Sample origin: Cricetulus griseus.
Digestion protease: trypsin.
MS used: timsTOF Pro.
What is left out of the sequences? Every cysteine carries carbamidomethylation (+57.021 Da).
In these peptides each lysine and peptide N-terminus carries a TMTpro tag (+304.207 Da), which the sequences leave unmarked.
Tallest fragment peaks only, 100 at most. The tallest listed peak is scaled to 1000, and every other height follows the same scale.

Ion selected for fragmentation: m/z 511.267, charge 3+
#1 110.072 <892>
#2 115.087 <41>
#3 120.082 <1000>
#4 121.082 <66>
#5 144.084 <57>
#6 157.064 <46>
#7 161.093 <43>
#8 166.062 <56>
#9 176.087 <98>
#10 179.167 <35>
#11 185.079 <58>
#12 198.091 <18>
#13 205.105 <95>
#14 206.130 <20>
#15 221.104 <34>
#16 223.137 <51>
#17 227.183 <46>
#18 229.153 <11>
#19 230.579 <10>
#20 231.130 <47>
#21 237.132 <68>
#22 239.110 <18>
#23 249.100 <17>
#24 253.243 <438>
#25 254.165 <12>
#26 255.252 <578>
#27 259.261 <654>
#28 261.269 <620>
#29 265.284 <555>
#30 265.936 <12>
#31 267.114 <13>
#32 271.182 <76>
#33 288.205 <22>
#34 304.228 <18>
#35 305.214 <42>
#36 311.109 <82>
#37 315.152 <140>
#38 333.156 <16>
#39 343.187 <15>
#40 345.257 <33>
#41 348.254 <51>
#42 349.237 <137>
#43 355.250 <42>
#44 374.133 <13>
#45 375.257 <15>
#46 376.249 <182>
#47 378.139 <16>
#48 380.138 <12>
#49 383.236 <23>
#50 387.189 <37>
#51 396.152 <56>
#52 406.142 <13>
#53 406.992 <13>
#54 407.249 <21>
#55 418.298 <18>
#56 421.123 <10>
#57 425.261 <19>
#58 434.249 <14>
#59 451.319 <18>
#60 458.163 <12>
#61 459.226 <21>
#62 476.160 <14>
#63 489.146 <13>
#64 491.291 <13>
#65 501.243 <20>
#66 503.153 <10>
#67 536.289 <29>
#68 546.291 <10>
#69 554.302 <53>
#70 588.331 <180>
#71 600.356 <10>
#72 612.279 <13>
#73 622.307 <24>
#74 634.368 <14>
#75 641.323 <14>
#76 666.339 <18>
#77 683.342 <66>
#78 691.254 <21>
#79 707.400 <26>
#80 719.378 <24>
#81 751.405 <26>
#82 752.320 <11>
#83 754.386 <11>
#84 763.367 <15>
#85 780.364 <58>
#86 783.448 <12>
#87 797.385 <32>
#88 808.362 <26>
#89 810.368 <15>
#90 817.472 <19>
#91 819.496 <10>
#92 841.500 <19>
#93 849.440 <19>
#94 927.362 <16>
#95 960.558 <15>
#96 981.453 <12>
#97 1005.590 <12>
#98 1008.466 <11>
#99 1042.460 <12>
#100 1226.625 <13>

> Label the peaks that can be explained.
y2 = 288.205, y3 = 425.261, y4 = 554.302, y5 = 683.342, y6 = 797.385, b1 = 376.249, b3 = 588.331, b5 = 849.440, y3-H2O = 407.249, y4-H2O = 536.289, y6-NH3 = 780.364, y8-NH3 = 1042.460, a1 = 348.254, int EEH-H2O = 378.139, int EEH = 396.152, immonium H = 110.072, immonium F = 120.082, cleaved tag = 305.214

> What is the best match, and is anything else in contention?
APDFNEEHLR (prob. 0.99)

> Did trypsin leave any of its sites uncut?
Zero missed sites.

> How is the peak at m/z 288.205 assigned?
m/z 288.205 is identified as y2, representing the last 2 residues (LR), charge 1+.